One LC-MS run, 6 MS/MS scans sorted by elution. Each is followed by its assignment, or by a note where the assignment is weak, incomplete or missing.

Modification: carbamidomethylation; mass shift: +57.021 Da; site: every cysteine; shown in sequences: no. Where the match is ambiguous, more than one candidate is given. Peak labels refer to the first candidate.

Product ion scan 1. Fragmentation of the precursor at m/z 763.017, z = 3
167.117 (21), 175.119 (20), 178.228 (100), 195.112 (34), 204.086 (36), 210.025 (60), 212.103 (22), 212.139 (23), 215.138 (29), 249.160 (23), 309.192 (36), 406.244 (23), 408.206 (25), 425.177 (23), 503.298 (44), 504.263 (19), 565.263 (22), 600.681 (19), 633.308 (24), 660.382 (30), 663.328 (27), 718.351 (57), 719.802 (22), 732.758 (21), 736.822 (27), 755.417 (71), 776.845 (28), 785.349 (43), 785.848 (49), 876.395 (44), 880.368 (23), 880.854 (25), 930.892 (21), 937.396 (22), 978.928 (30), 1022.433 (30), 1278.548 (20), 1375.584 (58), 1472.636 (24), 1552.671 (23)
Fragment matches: y_4 = 504.26, y_5 = 633.31, y_8 = 876.40, y_13 = 1375.58, y_14 = 1472.64, y_14++ = 736.82, y_15++ = 785.35, b_8 = 718.35, y_15-NH3 = 1552.67, a_2 = 249.16, int. PPPSGE = 565.26, y_15++ M+1 = 785.85
Candidate: LYQGAGGAPPPSGEEGADEKDEL
Reliability: strong, 90%

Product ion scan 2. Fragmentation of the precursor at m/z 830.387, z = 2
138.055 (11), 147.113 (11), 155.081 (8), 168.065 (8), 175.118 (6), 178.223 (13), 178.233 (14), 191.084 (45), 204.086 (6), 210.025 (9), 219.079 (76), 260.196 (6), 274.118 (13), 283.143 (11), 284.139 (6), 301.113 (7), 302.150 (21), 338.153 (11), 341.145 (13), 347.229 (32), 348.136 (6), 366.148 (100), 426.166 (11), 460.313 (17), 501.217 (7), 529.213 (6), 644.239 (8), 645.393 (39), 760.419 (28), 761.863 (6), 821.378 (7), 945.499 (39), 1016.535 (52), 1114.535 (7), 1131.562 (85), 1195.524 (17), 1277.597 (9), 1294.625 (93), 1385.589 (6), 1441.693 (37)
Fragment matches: y_1 = 147.11, y_2 = 260.20, y_3 = 347.23, y_4 = 460.31, y_6 = 645.39, y_7 = 760.42, y_9 = 945.50, y_10 = 1016.54, y_11 = 1131.56, y_12 = 1294.63, y_13 = 1441.69, b_2 = 219.08, b_3 = 366.15, b_4 = 529.21, b_5 = 644.24, y_11-NH3 = 1114.54, y_12-NH3 = 1277.60, b_2-CH4SO = 155.08, b_3-CH4SO = 302.15, b_3-H2O = 348.14, a_2 = 191.08, a_3 = 338.15, a_4 = 501.22, p-H2O++ = 821.38, int. DAN = 301.11, int. FYD = 426.17
Candidate: M(+15.99)AFYDANADGQISIK
Reliability: very strong, 99%

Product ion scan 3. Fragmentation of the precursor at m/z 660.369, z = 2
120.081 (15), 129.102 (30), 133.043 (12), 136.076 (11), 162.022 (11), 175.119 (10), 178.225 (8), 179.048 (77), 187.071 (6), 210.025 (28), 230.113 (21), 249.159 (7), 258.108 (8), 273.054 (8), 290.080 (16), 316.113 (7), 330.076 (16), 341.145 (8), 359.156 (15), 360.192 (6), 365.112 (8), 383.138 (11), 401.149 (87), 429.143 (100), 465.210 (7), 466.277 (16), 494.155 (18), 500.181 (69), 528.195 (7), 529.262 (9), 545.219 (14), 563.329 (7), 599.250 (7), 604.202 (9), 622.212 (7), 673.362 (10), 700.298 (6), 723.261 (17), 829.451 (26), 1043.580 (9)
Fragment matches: y_1 = 175.12, y_6 = 673.36, y_8 = 829.45, y_10 = 1043.58, b_3-H2O = 360.19, a_2 = 249.16, imm(Y) = 136.08
Candidate: LYTIGVGNLVDR
Reliability: strong, 90%

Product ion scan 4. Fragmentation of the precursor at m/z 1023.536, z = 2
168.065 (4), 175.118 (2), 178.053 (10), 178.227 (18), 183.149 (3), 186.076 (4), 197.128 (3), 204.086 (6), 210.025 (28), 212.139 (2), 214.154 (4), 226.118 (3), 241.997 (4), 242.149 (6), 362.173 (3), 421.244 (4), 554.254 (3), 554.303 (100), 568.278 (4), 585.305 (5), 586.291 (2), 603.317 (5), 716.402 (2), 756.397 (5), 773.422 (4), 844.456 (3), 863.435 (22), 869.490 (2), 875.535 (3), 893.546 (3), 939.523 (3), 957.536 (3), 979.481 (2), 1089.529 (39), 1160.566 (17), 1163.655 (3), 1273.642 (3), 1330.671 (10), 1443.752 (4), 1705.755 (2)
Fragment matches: y_1 = 175.12, y_6 = 554.30, y_9 = 863.44, y_11 = 1089.53, y_12 = 1160.57, y_13 = 1273.64, y_14 = 1330.67, y_15 = 1443.75, b_2 = 242.15, b_5 = 603.32, b_6 = 716.40, b_7 = 773.42, b_9 = 957.54, b_5-H2O = 585.31, b_5-NH3 = 586.29, b_7-NH3 = 756.40, b_9-CH4SO = 893.55, b_9-H2O = 939.52, a_2 = 214.15, int. PAG = 226.12, int. ITM(+15.99) = 362.17
Candidate: QLITM(+15.99)LGLAPEPPDPPAGGR
Reliability: strong, 90%

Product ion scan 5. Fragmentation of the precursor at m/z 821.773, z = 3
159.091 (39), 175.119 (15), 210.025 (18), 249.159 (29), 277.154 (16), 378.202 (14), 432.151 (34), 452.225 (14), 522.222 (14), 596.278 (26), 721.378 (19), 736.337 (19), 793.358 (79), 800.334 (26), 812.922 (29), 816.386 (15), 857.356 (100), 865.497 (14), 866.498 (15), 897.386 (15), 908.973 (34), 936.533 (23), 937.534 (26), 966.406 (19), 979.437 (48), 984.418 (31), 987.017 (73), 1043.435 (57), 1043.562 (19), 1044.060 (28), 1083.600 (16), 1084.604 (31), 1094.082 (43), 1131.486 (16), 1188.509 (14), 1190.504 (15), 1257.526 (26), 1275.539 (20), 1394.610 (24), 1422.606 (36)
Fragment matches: y_17++ = 908.97, y_19++ = 987.02, y_20++ = 1043.56, y_21++ = 1094.08, b_2 = 277.15, b_3 = 378.20, a_2 = 249.16, y_20++ M+1 = 1044.06
Candidate: LYTIGVGNLVDRGELLNTATSEK
Reliability: weak, 60%

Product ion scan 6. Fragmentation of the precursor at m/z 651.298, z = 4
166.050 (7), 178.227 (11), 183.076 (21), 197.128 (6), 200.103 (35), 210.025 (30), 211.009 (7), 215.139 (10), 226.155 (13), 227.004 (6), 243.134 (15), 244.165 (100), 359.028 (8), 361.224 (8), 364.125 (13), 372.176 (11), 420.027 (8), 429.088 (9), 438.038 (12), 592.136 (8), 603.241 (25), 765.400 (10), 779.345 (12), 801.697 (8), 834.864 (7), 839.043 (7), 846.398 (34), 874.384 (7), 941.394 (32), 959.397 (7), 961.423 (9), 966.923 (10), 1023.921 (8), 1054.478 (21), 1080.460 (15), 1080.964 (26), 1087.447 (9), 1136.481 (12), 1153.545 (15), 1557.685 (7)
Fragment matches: y_2 = 244.17, y_7 = 846.40, y_8 = 961.42, y_15++ = 966.92, y_19+++ = 801.70, b_2 = 200.10, y_2-H2O = 226.16, b_2-NH3 = 183.08, int. LE-CO = 215.14, int. LE = 243.13, int. LEE = 372.18, int. PENFD = 603.24
Candidate: AQLEEVWEKEDHFDPENFDPK
Reliability: strong, 90%

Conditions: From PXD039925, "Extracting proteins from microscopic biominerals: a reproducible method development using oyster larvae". The sample analysed here came from Magallana hongkongensis. Method development for extracting proteins from microscopic biominerals, using the larval shells of the Hong Kong oyster. Shell proteins were extracted and analysed by bottom-up proteomics to establish a reproducible workflow. Experimental condition: material: larval shell; time: larva. Protease for the digest: trypsin. Spectra were acquired by HCD fragmentation; the instrument was Orbitrap Fusion Lumos.